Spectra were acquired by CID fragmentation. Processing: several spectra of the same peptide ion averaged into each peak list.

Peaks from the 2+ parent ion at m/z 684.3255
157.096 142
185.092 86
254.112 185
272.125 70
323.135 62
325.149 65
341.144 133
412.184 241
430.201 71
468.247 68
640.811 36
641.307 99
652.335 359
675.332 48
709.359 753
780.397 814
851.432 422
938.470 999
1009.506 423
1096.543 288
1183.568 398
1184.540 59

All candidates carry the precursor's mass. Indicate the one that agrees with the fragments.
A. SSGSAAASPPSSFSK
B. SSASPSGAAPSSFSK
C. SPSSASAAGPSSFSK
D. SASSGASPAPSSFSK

Choice C, SPSSASAAGPSSFSK. In terms of matched b and y ions, the counts are 3 for A, 6 for B, 13 for C and 3 for D.

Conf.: very high
Ions assigned:
y4 468.247
y6 652.335
y7 709.359
y8 780.397
y9 851.432
y10 938.470
y11 1009.506
y12 1096.543
y13 1183.568
y14^2 640.811
b2 185.092
b3 272.125
b5 430.201
b3-H2O 254.112
b4-H2O 341.144
b5-H2O 412.184
b8-H2O 641.307
a2 157.096
parent-H2O^2 675.332